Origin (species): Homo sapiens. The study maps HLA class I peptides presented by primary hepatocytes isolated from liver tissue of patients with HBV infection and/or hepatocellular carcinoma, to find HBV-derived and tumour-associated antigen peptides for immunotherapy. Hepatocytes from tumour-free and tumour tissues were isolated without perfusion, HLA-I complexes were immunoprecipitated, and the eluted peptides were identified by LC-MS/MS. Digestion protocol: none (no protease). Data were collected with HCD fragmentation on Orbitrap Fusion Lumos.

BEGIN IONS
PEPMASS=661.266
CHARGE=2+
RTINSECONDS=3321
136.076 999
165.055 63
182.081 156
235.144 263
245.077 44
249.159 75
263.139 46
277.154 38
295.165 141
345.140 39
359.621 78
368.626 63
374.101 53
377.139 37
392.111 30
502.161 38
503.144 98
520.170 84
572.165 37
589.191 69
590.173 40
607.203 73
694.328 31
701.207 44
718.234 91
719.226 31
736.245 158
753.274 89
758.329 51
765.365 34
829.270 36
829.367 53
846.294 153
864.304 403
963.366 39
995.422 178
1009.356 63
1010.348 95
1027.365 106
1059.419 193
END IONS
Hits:
1. QM[Oxidation]DESEQYLY | 0.99
Modified residues: oxidation on M2
Formula: C56H80N12O23S
Calculated monoisotopic mass: 1320.5180 Da
Intensity explained: 68%
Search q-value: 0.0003
From protein: Kinesin-associated protein 3 (KIFAP3, Q92845)
Residues: 691-700
Measured neutral mass: 1320.517 Da
Order not fixed by the main ion series: Q1-E4
Ion assignments:
Imm-Y 136.076
b7 864.304
b6 736.245
y1 182.081
b7-18 846.294
y2 295.165
b8 1027.365
b4-17 503.144
b8-17 1010.348
b6-18 718.234
b4 520.170
b5 607.203
b5-18 589.191
b8-18 1009.356
b3-17 374.101
int DE 245.077
b5-17 590.173
int SEQ 345.140
b8-64 963.366
b4-18 502.161
y2-18 277.154
int M[Oxidation]DE 392.111